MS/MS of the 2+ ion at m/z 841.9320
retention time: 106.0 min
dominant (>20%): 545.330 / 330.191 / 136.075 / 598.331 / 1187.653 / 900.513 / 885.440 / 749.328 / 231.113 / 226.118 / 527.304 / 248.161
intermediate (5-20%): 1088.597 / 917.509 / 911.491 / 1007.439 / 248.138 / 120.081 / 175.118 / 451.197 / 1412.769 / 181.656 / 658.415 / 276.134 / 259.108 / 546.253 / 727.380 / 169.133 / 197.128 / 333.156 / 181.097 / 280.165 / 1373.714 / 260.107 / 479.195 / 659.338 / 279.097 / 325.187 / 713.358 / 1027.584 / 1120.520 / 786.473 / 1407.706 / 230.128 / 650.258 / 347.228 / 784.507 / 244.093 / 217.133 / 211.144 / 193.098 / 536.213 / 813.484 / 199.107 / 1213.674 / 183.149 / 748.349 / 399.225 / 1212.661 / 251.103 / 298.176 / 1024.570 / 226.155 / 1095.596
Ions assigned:
248.161,y_2
347.228,y_3
545.330,y_5
658.415,y_6
786.473,y_7
917.509,y_8
1187.653,y_11
276.134,b_2
333.156,b_3
259.108,b_2-NH3
479.195,b_4-NH3
536.213,b_5-NH3
650.258,b_6-NH3
748.349,b_7-H2O
749.328,b_7-NH3
1007.439,b_9-H2O
1120.520,b_10-H2O
248.138,a_2
181.097,internal PT-H2O
199.107,internal PT
260.107,internal MQ
280.165,internal PTV-H2O
298.176,internal PTV
399.225,internal PTVT
120.081,imm. F
136.075,imm. Y
Rank 1: QFGYGNVMQIPTVTK
Reliability: very strong, 99%
Could also be: none
Modifications: none | Calculated monoisotopic mass: 1681.8498 Da | Explained intensity: 47% | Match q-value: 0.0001 | Protein: Large ribosomal subunit protein uL5 (rplE, P9WH83) | Protein positions: 26-40 | Species: Mycobacterium tuberculosis | Neutral mass: 1681.849 Da | Residues whose order the peaks leave open: Q1-F2, G5-V7, P11-T12, T14-K15
Probably mixed in: LPVYDAIVVDAPPTGR (2+), giving y_1 175.118, b_2 211.144, y_6 598.331, b_6 659.338, y_7 713.358, y_9 911.491, y_13 1373.714

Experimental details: Sample organism: Mycobacterium tuberculosis H37Rv. Digestion of the proteins employed trypsin. The peptides were measured on Orbitrap Eclipse.